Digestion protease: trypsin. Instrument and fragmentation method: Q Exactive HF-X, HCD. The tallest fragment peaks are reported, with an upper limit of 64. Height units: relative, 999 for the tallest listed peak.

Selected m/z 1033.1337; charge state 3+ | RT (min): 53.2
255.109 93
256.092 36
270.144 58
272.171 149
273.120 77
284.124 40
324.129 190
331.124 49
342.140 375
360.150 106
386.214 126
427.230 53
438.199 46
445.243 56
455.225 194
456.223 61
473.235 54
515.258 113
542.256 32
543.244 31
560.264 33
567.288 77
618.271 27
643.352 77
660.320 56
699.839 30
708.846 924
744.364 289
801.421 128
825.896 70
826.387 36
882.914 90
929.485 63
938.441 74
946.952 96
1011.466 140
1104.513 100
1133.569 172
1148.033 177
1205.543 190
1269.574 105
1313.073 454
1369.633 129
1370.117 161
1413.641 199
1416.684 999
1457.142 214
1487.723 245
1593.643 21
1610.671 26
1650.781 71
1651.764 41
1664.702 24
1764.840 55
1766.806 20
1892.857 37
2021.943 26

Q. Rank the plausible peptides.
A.
1. NASSISQDSWEQNYAPGEGFQSAKENPR (prob. 0.99)

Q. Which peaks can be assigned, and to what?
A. 255.109 = b3-H2O, 256.092 = b3-NH3, 272.171 = y2, 273.120 = b3, 284.124 = internal-PGE, 331.124 = internal-SQD, 342.140 = b4-H2O, 360.150 = b4, 386.214 = y3, 445.243 = a5, 455.225 = b5-H2O, 473.235 = b5, 515.258 = y4, 542.256 = b6-H2O, 543.244 = b6-NH3, 560.264 = b6, 567.288 = y10(2+), 643.352 = y5, 660.320 = y12(2+), 699.839 = y13-H2O(2+), 708.846 = y13(2+), 744.364 = y14(2+), 801.421 = y7, 825.896 = y15(2+), 882.914 = y16(2+), 929.485 = y8, 938.441 = y17-NH3(2+), 946.952 = y17(2+), 1011.466 = y18(2+), 1104.513 = y19(2+), 1133.569 = y10, 1148.033 = y20(2+), 1205.543 = y21(2+), 1269.574 = y22(2+), 1313.073 = y23(2+), 1369.633 = y24(2+), 1416.684 = y13, 1487.723 = y14, 1593.643 = b14-NH3, 1610.671 = b14, 1650.781 = y15, 1664.702 = b15-NH3, 1764.840 = y16, 2021.943 = y18

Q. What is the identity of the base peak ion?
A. m/z 1416.684: y13, the last 13 residues (PGEGFQSAKENPR), charge 1+.

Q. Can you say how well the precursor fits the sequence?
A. The error is -0.5 ppm, given a calculated m/z of 1033.1343.

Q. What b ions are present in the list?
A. b3, b4, b5, b6 and b14.